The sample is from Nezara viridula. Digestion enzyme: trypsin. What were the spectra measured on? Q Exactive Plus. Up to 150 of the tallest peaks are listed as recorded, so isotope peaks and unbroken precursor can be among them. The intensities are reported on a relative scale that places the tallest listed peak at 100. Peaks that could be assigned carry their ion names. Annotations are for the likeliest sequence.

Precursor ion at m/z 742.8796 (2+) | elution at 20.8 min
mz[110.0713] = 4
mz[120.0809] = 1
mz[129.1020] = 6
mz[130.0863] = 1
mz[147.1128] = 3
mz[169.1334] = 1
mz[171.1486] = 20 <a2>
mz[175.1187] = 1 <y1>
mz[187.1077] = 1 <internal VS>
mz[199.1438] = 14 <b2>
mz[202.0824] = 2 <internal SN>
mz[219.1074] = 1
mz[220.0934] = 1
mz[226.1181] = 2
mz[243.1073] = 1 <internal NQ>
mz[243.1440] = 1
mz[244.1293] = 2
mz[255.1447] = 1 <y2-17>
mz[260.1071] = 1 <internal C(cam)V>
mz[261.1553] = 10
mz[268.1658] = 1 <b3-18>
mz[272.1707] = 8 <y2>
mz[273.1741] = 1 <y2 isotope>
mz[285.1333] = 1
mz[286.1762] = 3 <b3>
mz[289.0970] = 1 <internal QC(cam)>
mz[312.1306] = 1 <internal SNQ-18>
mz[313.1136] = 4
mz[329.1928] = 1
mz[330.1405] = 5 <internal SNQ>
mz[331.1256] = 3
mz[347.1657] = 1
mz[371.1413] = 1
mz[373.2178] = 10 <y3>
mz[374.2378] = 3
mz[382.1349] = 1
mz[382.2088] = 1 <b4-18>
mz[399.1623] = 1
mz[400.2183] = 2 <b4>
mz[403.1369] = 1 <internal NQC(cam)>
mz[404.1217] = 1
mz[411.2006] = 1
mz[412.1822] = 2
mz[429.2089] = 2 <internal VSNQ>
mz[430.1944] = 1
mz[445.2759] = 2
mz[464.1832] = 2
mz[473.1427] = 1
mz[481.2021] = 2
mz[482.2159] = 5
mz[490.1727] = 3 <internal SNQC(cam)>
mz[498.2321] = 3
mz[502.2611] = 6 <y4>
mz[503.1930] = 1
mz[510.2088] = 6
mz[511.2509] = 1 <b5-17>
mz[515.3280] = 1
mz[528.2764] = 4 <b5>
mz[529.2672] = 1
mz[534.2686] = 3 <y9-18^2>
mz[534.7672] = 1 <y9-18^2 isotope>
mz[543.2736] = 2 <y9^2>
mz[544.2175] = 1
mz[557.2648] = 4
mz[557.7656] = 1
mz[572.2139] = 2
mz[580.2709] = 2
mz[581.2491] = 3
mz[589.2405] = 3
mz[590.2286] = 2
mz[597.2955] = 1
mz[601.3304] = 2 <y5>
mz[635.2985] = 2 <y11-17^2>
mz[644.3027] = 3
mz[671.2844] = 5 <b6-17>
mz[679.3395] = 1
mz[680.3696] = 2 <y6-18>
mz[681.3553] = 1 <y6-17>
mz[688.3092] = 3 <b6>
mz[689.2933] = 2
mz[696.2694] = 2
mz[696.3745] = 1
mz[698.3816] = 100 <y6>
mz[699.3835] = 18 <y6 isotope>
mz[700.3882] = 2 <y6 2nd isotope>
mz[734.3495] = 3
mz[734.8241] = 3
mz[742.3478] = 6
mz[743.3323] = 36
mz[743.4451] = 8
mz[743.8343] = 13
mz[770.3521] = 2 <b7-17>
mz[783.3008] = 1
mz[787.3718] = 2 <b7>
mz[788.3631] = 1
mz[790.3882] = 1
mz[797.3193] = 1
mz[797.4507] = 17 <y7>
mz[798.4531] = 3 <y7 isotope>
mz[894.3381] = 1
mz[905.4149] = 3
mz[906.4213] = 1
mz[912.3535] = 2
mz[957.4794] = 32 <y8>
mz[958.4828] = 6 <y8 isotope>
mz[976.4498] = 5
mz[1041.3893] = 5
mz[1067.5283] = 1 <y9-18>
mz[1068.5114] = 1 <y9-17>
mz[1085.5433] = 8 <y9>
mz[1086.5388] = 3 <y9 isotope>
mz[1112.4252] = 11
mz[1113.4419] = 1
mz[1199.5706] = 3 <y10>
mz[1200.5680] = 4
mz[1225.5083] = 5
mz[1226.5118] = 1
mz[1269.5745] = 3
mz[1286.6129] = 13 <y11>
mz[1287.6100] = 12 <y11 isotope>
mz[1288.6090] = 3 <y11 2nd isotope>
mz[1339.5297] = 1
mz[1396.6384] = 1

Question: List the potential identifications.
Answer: VVSNQC(cam)VPVETPR (99%)

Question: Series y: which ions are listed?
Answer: y1, y2, y3, y4, y5, y6, y7, y8, y9, y10 and y11.

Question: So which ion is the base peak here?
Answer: m/z 698.3816 is labelled y6, which refers to the last 6 residues (PVETPR), charge 1+.

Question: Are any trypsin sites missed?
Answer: No missed sites.

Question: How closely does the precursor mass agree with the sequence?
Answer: The calculated m/z equals 742.8799; accordingly, the error equals -0.4 ppm.